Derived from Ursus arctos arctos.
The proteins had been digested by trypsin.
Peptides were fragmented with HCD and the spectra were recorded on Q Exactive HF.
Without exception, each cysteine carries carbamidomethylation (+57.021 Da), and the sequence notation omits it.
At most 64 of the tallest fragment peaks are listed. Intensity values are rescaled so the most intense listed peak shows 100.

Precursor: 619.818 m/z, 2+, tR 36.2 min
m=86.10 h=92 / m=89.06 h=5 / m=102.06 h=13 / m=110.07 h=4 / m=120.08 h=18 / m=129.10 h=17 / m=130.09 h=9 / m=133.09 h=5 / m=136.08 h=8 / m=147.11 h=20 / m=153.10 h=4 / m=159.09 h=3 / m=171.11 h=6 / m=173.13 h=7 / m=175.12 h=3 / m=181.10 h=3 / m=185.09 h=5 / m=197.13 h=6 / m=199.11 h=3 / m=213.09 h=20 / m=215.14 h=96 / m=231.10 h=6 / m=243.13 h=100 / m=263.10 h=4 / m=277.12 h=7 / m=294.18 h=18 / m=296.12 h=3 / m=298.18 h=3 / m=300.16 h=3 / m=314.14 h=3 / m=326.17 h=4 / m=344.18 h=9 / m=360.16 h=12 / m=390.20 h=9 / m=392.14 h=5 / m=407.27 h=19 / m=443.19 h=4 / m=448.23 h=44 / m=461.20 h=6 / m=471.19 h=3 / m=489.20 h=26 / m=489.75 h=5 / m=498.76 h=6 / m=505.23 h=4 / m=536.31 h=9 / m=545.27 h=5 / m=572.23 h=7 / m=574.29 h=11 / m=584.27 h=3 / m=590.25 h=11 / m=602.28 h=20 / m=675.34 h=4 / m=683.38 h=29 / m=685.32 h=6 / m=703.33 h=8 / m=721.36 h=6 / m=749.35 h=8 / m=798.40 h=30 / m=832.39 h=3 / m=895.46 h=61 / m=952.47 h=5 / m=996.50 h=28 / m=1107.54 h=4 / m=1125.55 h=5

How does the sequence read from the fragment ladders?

Precursor neutral mass is 1237.621 Da (m/z 619.818, charge state 2+).

The y-ion series, read from the C-terminus, with a start of 19.018 (water plus a proton):
y1 147.11: +128.09 = K
y2 294.18: +147.07 = F
y3 407.27: +113.09 = L/I
y4 536.31: +129.04 = E
y5 683.38: +147.07 = F
y6 798.40: +115.02 = D
y7 895.46: +97.06 = P
y8 996.50: +101.04 = T
y9 1125.55: +129.05 = E
Subtracting the last y ion from MH+: 113.08 = L/I

b ladder as read from the N-terminus, with a proton (1.007) as the base:
b2 243.13: +242.12 = a gap that could be E + L/I, or K + N
b3 344.18: +101.05 = T
b? 703.33: +359.15 = a gap (residues unknown)

The spectrum matches LETPDFELFK, whose calculated mass is 1237.623 Da. The steps do not tell L from I, so the letters chosen there are not shown by the ladders.

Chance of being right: 0.99
Peak identities: 243.13 = b2 | 215.14 = a2 | 86.10 = Imm-L/I | 895.46 = y7 | 448.23 = y7²⁺ | 798.40 = y6 | 683.38 = y5 | 996.50 = y8 | 489.20 = internal PDFE | 602.28 = internal PDFEL | 213.09 = internal PD | 147.11 = y1 | 407.27 = y3 | 294.18 = y2 | 120.08 = Imm-F | 129.10 = y1-H2O | 102.06 = Imm-E | 360.16 = internal PDF | 344.18 = b3 | 390.20 = internal FEL | 536.31 = y4 | 130.09 = y1-NH3 | 703.33 = b6 | 749.35 = internal PDFELF | 277.12 = internal FE | 498.76 = y8²⁺ | 171.11 = internal TP-CO | 461.20 = internal TPDF | 231.10 = internal ET | 685.32 = b6-H2O | 392.14 = internal DFE | 489.75 = y8-H2O²⁺ | 1125.55 = y9 | 185.09 = internal PD-CO | 1107.54 = y9-H2O | 675.34 = a6 | 326.17 = b3-H2O | 505.23 = internal DFEL | 263.10 = internal DF | 296.12 = internal TPD-H2O | 199.11 = internal TP | 181.10 = internal TP-H2O | 314.14 = internal TPD